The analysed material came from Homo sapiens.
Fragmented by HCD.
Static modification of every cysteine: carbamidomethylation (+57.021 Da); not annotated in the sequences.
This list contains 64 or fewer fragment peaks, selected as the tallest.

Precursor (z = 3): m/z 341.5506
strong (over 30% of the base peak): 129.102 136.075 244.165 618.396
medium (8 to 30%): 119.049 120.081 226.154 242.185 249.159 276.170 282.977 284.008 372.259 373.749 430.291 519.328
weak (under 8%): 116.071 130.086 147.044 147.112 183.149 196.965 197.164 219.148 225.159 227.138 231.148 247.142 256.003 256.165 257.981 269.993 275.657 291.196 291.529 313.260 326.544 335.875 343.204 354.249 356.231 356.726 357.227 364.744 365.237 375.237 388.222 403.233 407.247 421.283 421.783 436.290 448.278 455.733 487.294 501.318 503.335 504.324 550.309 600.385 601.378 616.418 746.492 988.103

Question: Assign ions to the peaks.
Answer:
147.112  y1
244.165  y2
372.259  y3
519.328  y4
618.396  y5
746.492  y6
373.749  y6²⁺
430.291  y7²⁺
129.102  y1-H2O
130.086  y1-NH3
226.154  y2-H2O
227.138  y2-NH3
354.249  y3-H2O
501.318  y4-H2O
365.237  y6-NH3²⁺
388.222  b3-NH3
487.294  b4-NH3
249.159  a2
335.875  precursor-NH3³⁺
219.148  internal VF-CO
242.185  internal IK
247.142  internal VF
276.170  internal FK
375.237  internal KVF
503.335  internal KVFK
120.081  imm F
136.075  imm Y

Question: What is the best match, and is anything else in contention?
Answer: YIKVFKPK
Confidence: very strong, 99%
Runners-up: none

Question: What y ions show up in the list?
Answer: y1, y2, y3, y4, y5, y6 and y7.

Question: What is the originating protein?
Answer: Fermitin family homolog 2 (FERMT2, Q96AC1), residues 378 to 385.

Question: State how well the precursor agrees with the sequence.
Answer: The calculated m/z equals 341.5514; accordingly, the error equals -2.4 ppm.